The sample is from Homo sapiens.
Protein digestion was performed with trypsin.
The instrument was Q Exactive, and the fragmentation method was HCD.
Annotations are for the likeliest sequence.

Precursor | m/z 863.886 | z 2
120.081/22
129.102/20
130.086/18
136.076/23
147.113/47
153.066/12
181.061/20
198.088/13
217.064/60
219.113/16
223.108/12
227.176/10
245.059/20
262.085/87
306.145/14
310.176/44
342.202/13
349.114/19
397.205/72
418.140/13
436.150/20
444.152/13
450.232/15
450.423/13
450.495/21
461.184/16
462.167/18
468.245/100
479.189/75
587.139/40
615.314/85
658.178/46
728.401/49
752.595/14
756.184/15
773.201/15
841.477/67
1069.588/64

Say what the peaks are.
{"147.113": "y(1)", "310.176": "y(2)", "397.205": "y(3)", "468.245": "y(4)", "615.314": "y(5)", "728.401": "y(6)", "841.477": "y(7)", "1069.588": "y(9)", "262.085": "b(2)", "349.114": "b(3)", "436.150": "b(4)", "587.139": "b(5)", "658.178": "b(6)", "773.201": "b(7)", "129.102": "y(1)-18", "130.086": "y(1)-17", "450.232": "y(4)-18", "198.088": "b(2)-64", "245.059": "b(2)-17", "418.140": "b(4)-18", "756.184": "b(7)-17", "219.113": "int(FA)", "227.176": "int(IL)", "306.145": "int(FAS)", "342.202": "int(DIL)", "120.081": "immonium F", "136.076": "immonium Y"}

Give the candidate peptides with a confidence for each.
- M(+15.99)NSSC(+47.98)ADILLFASYK [strong, 90%]

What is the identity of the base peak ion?
The peak at m/z 468.245 comes from y(4), that is, the last 4 residues (ASYK), charge 1+.

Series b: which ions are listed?
b2, b3, b4, b5, b6 and b7.